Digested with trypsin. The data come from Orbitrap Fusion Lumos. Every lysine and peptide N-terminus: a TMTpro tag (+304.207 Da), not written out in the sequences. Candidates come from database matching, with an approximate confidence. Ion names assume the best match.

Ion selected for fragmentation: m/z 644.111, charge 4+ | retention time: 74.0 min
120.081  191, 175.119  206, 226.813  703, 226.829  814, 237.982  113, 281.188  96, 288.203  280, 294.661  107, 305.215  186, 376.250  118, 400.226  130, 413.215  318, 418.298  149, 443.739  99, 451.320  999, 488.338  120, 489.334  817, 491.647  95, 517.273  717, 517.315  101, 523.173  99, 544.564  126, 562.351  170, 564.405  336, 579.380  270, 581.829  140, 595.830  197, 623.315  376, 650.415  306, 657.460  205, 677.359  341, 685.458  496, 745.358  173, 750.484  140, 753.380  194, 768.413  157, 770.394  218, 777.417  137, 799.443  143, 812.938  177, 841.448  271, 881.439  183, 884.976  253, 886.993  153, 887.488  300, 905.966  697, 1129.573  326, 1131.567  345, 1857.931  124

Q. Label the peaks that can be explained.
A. 451.32 y1, 579.38 y2, 650.42 y3, 418.30 b1, 595.83 b8 2+, 677.36 b9 2+, 777.42 b11 2+, 812.94 b12 2+, 841.45 b13 2+, 905.97 b14 2+, 562.35 y2-NH3, 768.41 b11-H2O 2+, 120.08 F immonium, 305.22 intact tag

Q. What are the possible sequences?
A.
1. IERGEGPFYLSAGEIAQK [0.99]

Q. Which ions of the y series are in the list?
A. y1, y2 and y3.

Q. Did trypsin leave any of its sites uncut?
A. Missed cleavages: 1; C-terminal to R3.

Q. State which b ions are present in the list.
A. b1, b8, b9, b11, b12, b13 and b14.

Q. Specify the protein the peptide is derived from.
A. Uncharacterized protein (Bd1319, Q6MND9), residues 278 to 295.